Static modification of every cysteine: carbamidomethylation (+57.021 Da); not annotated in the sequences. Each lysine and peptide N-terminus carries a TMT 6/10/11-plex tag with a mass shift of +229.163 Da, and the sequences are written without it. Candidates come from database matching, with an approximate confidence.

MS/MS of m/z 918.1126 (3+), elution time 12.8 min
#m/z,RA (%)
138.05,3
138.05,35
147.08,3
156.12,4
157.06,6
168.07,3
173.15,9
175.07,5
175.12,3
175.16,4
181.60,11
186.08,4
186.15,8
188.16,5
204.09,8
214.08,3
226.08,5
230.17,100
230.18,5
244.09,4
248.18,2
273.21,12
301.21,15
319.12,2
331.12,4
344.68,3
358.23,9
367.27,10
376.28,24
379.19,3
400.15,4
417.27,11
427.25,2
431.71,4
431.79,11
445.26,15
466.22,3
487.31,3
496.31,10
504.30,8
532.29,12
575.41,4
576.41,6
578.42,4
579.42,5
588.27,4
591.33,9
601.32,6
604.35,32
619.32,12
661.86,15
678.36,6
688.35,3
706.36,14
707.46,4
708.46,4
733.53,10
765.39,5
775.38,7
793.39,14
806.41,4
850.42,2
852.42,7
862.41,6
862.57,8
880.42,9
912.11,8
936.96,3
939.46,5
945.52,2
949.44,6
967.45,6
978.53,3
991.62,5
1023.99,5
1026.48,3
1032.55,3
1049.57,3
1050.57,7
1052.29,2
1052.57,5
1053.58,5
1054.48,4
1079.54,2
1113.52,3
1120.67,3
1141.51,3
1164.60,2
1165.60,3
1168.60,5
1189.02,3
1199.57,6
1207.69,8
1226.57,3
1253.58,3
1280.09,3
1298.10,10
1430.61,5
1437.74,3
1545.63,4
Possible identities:
- AGSSSSSSSSSSSDDSEEEKK, firm
Modified residues: only the fixed ones; Elemental formula: C100[13C]12H185N26[15N]3O50; Error: +0.8 ppm; Organism: Rattus norvegicus
Fragment matches:
  230.17 cleaved tag
  604.35 y6 2+
  376.28 y1
  301.21 b1
  445.26 b3
  661.86 y7 2+
  706.36 b6
  793.39 b7
  273.21 a1
  619.32 b5
  532.29 b4
  417.27 a3
  431.79 y3 2+
  733.53 y2
  367.27 y2 2+
  496.31 y4 2+
  591.33 a5
  880.42 b8
  358.23 b2
  862.57 y3
  1207.69 y6
  912.11 p-H2O 3+
  504.30 a4
  775.38 b7-H2O
  852.42 a8
  678.36 a6
  967.45 b9
  157.06 internal SS-H2O
  949.44 b9-H2O
  601.32 b5-H2O
  862.41 b8-H2O
  939.46 a9
  1023.99 y15 2+
  765.39 a7
  991.62 y4
  1430.61 b14
  175.07 internal SS
  1545.63 b15
  1054.48 b10
  806.41 y10 2+
  1141.51 b11
  1120.67 y5
  487.31 y4-H2O 2+
  688.35 b6-H2O
  1113.52 a11
  1026.48 a10
  147.08 internal SS-CO
  936.96 y13 2+
  1189.02 b20 2+
  1226.57 y20 2+
  1437.74 y8
  427.25 b3-H2O
  319.12 internal GSSS

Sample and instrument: Species of origin: Rattus norvegicus. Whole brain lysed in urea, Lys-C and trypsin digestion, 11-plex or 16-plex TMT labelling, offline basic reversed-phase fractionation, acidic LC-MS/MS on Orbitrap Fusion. Proteolysis was carried out with trypsin. Acquisition details: instrument Orbitrap Fusion, fragmentation HCD.